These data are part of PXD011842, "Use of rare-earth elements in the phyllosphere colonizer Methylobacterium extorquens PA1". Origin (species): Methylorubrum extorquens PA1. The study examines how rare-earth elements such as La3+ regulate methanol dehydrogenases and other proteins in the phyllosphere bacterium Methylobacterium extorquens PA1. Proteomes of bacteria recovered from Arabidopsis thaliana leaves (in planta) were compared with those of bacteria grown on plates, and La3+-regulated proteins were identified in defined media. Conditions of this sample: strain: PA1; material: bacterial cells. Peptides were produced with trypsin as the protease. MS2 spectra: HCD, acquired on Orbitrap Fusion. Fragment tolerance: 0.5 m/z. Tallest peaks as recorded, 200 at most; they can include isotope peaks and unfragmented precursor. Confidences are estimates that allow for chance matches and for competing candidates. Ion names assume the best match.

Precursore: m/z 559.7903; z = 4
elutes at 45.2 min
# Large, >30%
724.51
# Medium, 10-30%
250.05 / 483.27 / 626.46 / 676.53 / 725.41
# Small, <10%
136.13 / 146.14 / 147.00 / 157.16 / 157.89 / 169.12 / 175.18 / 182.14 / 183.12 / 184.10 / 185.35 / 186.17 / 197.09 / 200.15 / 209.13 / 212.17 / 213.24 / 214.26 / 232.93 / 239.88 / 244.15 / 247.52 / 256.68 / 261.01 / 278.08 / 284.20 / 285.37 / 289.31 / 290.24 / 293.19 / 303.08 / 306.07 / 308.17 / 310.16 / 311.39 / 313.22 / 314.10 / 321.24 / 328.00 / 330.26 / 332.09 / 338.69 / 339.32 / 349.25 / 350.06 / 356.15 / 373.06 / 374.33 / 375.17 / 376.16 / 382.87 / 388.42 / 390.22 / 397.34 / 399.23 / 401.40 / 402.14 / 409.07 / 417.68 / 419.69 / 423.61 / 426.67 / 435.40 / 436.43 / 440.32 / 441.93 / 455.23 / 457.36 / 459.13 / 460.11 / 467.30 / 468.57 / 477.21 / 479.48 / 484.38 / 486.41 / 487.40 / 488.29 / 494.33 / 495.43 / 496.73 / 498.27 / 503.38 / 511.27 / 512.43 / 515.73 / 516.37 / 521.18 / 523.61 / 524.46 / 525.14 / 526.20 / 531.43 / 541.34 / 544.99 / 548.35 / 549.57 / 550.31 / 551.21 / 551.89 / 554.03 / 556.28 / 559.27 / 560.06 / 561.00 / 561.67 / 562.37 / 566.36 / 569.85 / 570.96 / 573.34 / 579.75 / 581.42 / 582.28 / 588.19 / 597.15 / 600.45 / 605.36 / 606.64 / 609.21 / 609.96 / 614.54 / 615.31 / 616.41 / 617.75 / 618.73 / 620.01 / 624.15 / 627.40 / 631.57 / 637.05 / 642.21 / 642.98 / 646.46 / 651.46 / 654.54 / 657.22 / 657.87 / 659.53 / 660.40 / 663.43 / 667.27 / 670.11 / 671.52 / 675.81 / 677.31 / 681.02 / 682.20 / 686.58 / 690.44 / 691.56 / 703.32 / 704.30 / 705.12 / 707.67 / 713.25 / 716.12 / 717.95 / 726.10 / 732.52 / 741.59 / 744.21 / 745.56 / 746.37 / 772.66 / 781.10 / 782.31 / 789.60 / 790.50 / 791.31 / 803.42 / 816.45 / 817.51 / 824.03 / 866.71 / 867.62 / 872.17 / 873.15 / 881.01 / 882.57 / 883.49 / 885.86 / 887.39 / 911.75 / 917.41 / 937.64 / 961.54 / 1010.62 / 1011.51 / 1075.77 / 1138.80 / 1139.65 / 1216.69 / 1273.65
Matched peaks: 724.51 is y12++ | 483.27 is y12+++ | 626.46 is y10++ | 250.05 is a2 | 136.13 is imm. Y | 605.36 is b5 | 781.10 is y13++ | 582.28 is y5 | 278.08 is b2 | 745.56 is y6 | 882.57 is y7 | 374.33 is y3 | 569.85 is y9++ | 511.27 is y4 | 1010.62 is y8 | 883.49 is y7 isotope | 349.25 is b3 | 494.33 is y4-NH3 | 477.21 is b4 | 175.18 is y1 | 157.16 is y1-H2O | 746.37 is y6 isotope | 375.17 is y3 isotope | 350.06 is b3 isotope | 1011.51 is y8 isotope | 495.43 is y4-NH3 isotope
Best match: NYAQQALPVLQQHYAHAQR (confidence 99%)
PTMs: none; Calculated monoisotopic mass: 2235.1297 Da; Cleavages seen: 15 of 18; Protein: DUF305 domain-containing protein (BK022_10350, A0A1S1P4X6); Taxon: Methylorubrum extorquens; Precursor neutral mass: 2235.132 Da